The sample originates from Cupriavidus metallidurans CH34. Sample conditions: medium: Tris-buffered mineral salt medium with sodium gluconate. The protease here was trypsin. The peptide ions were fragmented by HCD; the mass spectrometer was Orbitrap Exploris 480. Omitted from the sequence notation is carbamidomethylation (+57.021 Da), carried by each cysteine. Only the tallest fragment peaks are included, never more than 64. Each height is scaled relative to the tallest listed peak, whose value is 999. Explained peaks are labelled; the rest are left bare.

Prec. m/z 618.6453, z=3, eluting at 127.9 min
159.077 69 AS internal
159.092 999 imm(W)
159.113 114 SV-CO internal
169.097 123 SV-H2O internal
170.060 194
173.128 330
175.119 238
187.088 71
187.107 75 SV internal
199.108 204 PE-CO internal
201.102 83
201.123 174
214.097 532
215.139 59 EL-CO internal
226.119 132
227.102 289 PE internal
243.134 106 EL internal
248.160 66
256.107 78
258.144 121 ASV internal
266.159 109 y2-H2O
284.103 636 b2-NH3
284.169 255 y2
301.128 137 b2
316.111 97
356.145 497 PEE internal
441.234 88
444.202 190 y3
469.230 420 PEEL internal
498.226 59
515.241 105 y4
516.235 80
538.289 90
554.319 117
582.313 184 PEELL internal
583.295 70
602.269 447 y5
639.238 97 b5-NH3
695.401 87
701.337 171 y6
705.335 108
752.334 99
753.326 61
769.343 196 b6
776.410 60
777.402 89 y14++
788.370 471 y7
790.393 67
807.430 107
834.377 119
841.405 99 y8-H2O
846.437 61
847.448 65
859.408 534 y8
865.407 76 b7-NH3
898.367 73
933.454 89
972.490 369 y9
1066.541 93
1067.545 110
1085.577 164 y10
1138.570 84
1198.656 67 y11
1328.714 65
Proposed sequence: WNPEELLLASVSACHK
Chance of being right: 0.99
Molecular formula: C82H128N22O25S
Calculated monoisotopic mass: 1852.9142 Da
Matched intensity: 66%
Protein match: OsmC-like protein (Rmet_1958, Q1LLY9)
Order not fixed by the main ion series: W1-N2, P3-E5, H15-K16